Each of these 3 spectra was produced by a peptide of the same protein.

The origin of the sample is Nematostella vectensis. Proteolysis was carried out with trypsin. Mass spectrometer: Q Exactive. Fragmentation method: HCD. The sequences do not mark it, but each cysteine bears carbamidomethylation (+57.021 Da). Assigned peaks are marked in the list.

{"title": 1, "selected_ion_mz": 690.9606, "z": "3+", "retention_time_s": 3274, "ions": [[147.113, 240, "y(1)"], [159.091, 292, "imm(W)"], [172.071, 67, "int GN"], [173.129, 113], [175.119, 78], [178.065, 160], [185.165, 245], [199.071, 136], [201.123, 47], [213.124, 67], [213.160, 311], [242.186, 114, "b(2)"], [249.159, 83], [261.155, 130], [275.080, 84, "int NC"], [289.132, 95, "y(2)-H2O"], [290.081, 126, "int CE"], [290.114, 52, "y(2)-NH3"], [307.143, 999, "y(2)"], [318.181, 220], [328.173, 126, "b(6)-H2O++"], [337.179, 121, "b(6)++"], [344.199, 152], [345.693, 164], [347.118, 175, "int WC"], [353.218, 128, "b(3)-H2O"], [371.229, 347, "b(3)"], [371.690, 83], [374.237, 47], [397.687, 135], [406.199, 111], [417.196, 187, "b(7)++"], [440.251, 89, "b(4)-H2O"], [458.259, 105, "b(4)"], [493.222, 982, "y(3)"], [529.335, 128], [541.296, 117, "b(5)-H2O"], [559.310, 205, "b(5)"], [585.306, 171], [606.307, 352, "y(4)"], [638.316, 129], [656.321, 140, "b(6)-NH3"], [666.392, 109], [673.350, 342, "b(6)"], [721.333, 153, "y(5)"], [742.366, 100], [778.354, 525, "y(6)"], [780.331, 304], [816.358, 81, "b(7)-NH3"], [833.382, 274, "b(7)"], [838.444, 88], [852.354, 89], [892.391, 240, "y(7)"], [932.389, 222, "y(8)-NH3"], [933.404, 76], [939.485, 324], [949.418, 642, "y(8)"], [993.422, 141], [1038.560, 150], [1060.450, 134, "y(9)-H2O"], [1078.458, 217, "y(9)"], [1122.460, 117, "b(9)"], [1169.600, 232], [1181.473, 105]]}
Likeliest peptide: KLESTNCCEGNGDIWCK (confident, 99%)

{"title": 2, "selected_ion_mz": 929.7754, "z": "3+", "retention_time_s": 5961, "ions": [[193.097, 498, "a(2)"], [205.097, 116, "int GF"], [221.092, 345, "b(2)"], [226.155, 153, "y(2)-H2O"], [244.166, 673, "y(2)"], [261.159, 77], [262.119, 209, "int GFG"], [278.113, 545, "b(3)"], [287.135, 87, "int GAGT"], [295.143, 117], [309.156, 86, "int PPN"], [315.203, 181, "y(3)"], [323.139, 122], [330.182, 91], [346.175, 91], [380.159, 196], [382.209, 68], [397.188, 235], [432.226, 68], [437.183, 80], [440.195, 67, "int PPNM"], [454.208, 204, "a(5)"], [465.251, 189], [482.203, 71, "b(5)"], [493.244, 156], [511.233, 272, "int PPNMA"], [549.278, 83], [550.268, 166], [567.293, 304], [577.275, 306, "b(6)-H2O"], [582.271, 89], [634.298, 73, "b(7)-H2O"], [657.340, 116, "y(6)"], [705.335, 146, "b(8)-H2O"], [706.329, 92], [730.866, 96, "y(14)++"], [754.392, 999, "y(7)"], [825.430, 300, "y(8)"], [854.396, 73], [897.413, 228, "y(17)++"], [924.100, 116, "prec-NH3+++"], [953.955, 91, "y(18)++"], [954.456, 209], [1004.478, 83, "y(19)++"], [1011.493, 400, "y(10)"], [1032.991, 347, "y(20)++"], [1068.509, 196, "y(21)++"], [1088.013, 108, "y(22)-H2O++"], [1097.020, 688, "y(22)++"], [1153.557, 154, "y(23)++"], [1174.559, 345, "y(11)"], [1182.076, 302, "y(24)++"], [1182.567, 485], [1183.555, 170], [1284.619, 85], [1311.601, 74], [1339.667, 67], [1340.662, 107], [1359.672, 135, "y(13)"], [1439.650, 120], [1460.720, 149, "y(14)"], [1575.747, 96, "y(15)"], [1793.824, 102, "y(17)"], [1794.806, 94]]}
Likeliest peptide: GYGFGLGAGTLSMDTGKYGEAPPNMAPK (confident, 99%)

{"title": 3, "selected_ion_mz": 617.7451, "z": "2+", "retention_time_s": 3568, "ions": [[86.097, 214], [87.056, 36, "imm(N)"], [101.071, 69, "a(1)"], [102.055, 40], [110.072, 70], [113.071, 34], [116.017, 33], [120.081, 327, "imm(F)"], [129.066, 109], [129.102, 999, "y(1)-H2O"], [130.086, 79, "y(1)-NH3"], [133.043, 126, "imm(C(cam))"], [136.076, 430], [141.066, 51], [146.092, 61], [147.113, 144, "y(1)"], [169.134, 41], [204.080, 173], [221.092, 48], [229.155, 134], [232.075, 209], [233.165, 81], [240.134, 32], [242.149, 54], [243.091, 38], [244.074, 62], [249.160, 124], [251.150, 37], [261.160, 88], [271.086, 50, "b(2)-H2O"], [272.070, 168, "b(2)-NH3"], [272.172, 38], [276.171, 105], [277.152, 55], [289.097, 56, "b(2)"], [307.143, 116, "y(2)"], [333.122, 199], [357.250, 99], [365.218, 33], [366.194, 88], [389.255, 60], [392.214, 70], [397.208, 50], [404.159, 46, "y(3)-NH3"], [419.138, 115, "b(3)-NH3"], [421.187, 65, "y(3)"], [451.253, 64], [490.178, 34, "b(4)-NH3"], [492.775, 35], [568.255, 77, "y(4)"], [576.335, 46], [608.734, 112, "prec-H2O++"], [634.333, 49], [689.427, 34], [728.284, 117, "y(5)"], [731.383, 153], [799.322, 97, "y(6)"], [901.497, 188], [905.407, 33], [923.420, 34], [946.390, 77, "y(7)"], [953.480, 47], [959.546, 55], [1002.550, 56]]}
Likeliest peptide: QCFACFNCK (confident, 99%)

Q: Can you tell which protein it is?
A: Cysteine and glycine-rich protein (muscle Lim 1.2, I2G9D7).

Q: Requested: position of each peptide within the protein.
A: KLESTNCCEGNGDIWCK (44-60), GYGFGLGAGTLSMDTGKYGEAPPNMAPK (71-98), QCFACFNCK (138-146).

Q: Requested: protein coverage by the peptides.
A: Covered residues: 54/190 (28%).